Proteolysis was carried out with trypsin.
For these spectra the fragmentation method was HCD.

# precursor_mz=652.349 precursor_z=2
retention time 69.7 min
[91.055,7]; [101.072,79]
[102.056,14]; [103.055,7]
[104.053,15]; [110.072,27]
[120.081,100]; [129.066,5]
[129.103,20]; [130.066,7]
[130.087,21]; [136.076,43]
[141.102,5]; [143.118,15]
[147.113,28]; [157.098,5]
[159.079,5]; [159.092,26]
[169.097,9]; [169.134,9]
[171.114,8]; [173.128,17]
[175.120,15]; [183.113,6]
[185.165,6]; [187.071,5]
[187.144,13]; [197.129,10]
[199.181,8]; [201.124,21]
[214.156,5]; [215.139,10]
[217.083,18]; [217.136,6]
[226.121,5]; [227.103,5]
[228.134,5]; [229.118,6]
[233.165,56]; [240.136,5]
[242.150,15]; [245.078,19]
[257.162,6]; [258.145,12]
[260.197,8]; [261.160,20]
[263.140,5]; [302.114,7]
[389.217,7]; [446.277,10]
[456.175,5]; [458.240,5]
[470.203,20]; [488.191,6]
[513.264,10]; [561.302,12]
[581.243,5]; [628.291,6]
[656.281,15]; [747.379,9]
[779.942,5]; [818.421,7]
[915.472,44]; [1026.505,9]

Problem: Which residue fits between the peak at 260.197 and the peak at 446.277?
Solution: The peaks are 186.080 apart, matching tryptophan (W) with residue mass 186.079.

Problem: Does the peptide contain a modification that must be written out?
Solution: None to report.

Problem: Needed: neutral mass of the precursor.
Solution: The calculation (m/z − 1.00728) × 2 returns 1302.683 Da.

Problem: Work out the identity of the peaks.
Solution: y1 +K 147.113, y2 +I 260.197, y3 +W 446.277, y4 +D 561.302, y5 +W 747.379, y6 +A 818.421, y7 +P 915.472, y7++ 458.240, b2 +FL 261.160, b3 +Q 389.217, y1-H2O 129.103, y1-NH3 130.087, y8-NH3 1026.505, y8-H2O++ 513.264, a2 233.165, internal PAWD 470.203, internal WDW 488.191, internal PAWDW 656.281, imm Q 101.072, imm F 120.081, imm W 159.092

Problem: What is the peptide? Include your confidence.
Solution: FLQPAWDWIK
Assignment confidence: secure
Lower-ranked matches: none

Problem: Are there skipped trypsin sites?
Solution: No site was missed.

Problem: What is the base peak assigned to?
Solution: The ion imm F accounts for m/z 120.081: the immonium ion of phenylalanine.

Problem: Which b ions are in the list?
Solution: b2 and b3.